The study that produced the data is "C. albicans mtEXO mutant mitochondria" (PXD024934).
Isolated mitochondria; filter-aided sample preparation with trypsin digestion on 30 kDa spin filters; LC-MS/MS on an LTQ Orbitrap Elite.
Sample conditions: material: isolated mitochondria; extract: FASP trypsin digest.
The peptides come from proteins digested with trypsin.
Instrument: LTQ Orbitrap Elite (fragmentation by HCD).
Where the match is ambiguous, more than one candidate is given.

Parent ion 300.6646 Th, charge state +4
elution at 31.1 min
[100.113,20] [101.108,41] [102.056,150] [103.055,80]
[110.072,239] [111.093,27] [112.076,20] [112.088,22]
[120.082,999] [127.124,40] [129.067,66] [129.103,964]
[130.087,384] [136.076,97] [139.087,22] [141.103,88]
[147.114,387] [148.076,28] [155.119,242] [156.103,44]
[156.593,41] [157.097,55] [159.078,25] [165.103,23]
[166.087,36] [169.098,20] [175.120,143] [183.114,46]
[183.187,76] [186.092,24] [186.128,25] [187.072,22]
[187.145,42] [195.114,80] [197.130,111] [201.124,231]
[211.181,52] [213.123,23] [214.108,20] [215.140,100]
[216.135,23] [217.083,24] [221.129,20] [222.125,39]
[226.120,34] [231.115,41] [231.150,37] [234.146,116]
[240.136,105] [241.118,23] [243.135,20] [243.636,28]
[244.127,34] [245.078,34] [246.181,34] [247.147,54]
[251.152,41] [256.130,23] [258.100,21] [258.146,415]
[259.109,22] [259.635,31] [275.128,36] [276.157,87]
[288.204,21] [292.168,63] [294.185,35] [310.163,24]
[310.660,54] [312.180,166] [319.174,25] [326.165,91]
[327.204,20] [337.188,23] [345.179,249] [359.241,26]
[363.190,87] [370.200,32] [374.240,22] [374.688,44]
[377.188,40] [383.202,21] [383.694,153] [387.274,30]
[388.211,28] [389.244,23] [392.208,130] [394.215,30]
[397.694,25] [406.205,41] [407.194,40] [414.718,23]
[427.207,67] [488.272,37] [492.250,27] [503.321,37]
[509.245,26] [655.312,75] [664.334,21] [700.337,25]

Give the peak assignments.
147.114: y1, 276.157: y2, 389.244: y3, 292.168: b2, 664.334: b5, 406.205: b6 2+, 129.103: y1-H2O, 130.087: y1-NH3, 258.146: y2-H2O, 259.635: b4-NH3 2+, 397.694: b6-NH3 2+, 101.108: a1, 407.194: internal YKD, 102.056: imm E, 120.082: imm F, 136.076: imm Y

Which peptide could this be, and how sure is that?
KYKDEFIEK
Assignment confidence: high
Close rivals: none close